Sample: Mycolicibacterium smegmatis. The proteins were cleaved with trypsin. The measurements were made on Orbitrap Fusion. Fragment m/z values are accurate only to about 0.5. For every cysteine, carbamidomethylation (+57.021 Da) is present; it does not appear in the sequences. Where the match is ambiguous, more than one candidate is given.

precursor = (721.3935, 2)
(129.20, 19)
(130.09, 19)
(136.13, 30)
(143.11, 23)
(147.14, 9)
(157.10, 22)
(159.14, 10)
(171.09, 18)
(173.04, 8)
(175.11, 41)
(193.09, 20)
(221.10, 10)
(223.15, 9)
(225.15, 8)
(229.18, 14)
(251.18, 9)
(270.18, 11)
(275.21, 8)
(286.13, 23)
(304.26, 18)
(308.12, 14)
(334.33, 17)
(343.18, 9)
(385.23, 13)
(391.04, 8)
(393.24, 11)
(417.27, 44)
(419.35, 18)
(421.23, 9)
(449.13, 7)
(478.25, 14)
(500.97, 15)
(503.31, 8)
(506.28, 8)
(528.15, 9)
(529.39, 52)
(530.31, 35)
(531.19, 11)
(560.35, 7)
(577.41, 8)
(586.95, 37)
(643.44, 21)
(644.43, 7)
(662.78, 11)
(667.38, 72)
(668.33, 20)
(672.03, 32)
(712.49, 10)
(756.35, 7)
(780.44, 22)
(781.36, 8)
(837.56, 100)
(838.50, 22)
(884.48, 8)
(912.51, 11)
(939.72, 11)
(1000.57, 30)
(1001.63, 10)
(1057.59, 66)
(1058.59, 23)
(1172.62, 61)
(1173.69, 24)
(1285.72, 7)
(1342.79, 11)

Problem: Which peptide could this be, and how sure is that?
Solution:
1) VGLDGYGLHIIER, probability 0.99

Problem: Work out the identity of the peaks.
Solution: a2 (129.20); immonium Y (136.13); b2 (157.10); y1 (175.11); b3 (270.18); y2-H2O (286.13); y2 (304.26); b4 (385.23); y6++ (391.04); y3 (417.27); y7++ (419.35); y8++ (500.97); y9++ (529.39); y10++ (586.95); y11++ (643.44); y5 (667.38); y5 13C (668.33); y12++ (672.03); prec-H2O++ (712.49); y6 (780.44); y6 13C (781.36); y7 (837.56); y7 13C (838.50); a9 (884.48); b9 (912.51); y8 (1000.57); y8 13C (1001.63); y9 (1057.59); y9 13C (1058.59); y10 (1172.62); y10 13C (1173.69); y11 (1285.72); y12 (1342.79)

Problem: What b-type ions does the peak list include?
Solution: b2, b3, b4 and b9.